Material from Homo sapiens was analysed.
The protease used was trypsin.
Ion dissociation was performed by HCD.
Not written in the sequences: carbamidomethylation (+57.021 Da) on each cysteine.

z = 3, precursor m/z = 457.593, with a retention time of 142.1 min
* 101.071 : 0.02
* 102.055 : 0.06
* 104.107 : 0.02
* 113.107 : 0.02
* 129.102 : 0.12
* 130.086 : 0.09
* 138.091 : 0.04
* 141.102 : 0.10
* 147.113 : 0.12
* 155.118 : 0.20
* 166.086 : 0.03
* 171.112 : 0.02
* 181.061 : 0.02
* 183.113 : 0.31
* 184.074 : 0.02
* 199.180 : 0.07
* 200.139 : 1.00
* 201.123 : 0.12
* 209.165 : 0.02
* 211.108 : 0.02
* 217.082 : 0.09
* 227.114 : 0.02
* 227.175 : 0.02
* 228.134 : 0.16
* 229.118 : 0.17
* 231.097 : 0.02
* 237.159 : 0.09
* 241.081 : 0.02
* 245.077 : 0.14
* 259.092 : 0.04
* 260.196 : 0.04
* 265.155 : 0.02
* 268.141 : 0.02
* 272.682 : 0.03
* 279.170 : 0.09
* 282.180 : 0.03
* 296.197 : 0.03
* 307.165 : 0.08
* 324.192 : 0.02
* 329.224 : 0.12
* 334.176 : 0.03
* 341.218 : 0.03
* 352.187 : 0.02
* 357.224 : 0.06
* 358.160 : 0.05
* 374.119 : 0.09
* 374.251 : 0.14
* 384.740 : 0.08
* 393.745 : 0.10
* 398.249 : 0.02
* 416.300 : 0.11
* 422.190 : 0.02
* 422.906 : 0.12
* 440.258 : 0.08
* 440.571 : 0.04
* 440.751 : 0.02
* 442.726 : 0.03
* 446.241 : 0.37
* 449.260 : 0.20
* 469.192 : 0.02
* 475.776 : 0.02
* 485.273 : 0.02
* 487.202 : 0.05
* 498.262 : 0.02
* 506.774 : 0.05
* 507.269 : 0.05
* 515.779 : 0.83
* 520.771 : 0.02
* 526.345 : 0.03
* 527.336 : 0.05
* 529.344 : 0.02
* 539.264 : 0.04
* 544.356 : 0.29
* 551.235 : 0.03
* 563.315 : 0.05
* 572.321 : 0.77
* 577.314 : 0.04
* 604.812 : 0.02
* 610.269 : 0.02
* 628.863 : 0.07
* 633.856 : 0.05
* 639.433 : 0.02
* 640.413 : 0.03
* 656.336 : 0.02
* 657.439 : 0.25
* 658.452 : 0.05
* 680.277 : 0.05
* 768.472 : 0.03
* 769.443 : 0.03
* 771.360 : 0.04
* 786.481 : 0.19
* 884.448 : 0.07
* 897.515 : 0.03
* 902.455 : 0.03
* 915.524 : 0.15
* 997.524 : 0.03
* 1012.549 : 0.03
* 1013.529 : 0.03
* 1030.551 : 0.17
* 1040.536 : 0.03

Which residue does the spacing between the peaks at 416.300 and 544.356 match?
The interval measures 128.056 and matches glutamine (Q), residue mass 128.059.

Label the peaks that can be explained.
mz,ion
147.11,y1
260.20,y2
416.30,y3
544.36,y4
272.68,y4(2+)
657.44,y5
329.22,y5(2+)
786.48,y6
393.75,y6(2+)
915.52,y7
1030.55,y8
515.78,y8(2+)
572.32,y9(2+)
628.86,y10(2+)
228.13,b2
341.22,b3
129.10,y1-H2O
130.09,y1-NH3
526.35,y4-H2O
640.41,y5-NH3
768.47,y6-H2O
384.74,y6-H2O(2+)
897.52,y7-H2O
449.26,y7-H2O(2+)
1012.55,y8-H2O
1013.53,y8-NH3
506.77,y8-H2O(2+)
507.27,y8-NH3(2+)
563.32,y9-H2O(2+)
211.11,b2-NH3
324.19,b3-NH3
200.14,a2
199.18,internal-LL-CO
201.12,internal-LD-CO
217.08,internal-DE-CO
227.18,internal-LL
229.12,internal-LD
231.10,internal-EE-CO
241.08,internal-EE-H2O
245.08,internal-DE
259.09,internal-EE
358.16,internal-LDE
374.12,internal-DEE
398.25,internal-LQR
487.20,internal-LDEE
101.07,imm. Q
102.06,imm. E

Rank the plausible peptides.
1. NLLDEELQRLK, very strong

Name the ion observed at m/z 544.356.
The m/z 544.356 peak is y4, meaning the last 4 residues (QRLK), charge 1+.

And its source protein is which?
Plectin (PLEC, Q15149), residues 2340 to 2350.

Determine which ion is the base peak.
Peak at m/z 200.139, assigned a2: the first 2 residues (NL), charge 1+, minus CO.